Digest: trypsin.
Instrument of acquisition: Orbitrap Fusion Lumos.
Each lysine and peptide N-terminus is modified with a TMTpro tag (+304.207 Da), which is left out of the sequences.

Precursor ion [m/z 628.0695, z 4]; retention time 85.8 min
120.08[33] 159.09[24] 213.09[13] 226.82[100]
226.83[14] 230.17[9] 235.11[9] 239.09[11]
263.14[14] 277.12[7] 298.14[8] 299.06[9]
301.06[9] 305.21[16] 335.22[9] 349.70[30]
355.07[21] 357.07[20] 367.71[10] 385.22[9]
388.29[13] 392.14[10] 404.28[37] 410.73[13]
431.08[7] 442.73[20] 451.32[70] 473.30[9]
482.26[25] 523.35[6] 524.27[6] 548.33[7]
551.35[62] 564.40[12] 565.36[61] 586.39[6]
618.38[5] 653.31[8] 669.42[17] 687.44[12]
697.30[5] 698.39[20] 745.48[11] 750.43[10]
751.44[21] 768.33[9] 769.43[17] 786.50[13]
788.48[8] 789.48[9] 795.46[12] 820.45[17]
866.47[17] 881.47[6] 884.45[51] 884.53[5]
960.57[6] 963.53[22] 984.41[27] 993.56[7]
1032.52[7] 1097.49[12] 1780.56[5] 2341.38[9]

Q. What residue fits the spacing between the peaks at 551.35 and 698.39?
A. The two peaks differ by 147.04; this matches methionine (M) with oxidation, residue mass 147.04.

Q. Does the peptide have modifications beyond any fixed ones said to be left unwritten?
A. Yes, namely oxidation on M3.

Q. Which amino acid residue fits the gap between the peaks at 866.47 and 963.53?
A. A difference of 97.06 is observed; it matches proline (P), residue mass 97.05.

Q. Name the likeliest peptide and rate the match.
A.
1. VFM[+15.9949]ADFEDSLAPDWNK (prob. 99%)

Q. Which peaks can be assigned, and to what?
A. 451.32 [y1]; 551.35 [b2]; 565.36 [y2]; 884.45 [b5]; 404.28 [b1]; 120.08 [immonium F]; 482.26 [y5 2+]; 159.09 [immonium W]; 963.53 [y5]; 751.44 [y3]; 698.39 [b3]; 866.47 [y4]; 769.43 [b4]; 820.45 [b5-CH4SO]; 305.21 [cleaved tag]; 213.09 [int(PD)]; 367.71 [y3-NH3 2+]; 392.14 [int(DFE)]; 548.33 [y2-NH3]; 277.12 [int(FE)]; 523.35 [a2]

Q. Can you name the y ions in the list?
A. y1, y2, y3, y4 and y5.

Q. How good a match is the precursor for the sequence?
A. Against the calculated m/z of 628.0696, the error is -0.1 ppm.

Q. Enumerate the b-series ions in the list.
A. b1, b2, b3, b4 and b5.

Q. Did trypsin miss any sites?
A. Count: 0.